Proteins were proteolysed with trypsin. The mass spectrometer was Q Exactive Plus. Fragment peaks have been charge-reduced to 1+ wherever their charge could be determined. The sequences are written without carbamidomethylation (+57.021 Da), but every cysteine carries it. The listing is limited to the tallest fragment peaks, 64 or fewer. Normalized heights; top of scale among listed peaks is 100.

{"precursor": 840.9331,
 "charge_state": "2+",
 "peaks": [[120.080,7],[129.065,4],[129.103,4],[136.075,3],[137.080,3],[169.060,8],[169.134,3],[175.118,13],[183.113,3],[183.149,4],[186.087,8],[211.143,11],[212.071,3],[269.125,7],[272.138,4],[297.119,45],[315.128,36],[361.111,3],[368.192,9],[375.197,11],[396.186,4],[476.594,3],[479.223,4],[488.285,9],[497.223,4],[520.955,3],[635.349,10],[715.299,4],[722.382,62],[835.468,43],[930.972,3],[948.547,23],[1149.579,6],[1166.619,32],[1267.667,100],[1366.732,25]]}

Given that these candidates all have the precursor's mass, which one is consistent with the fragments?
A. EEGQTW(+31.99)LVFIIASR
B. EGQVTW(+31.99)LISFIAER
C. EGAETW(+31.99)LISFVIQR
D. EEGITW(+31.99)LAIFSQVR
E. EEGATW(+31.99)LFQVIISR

B. Looking at matched b and y ions, we get 1 for A, 11 for B, 1 for C, 1 for D and 1 for E.

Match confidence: fairly confident, 90%
Marked peaks:
* 120.08 = imm F
* 169.06 = b(2)-H2O
* 175.12 = y(1)
* 186.09 = internal GQ
* 297.12 = b(3)-H2O
* 315.13 = b(3)
* 375.20 = y(3)
* 396.19 = b(4)-H2O
* 488.29 = y(4)
* 635.35 = y(5)
* 715.30 = b(6)-H2O
* 722.38 = y(6)
* 835.47 = y(7)
* 948.55 = y(8)
* 1149.58 = y(9)-NH3
* 1166.62 = y(9)
* 1267.67 = y(10)
* 1366.73 = y(11)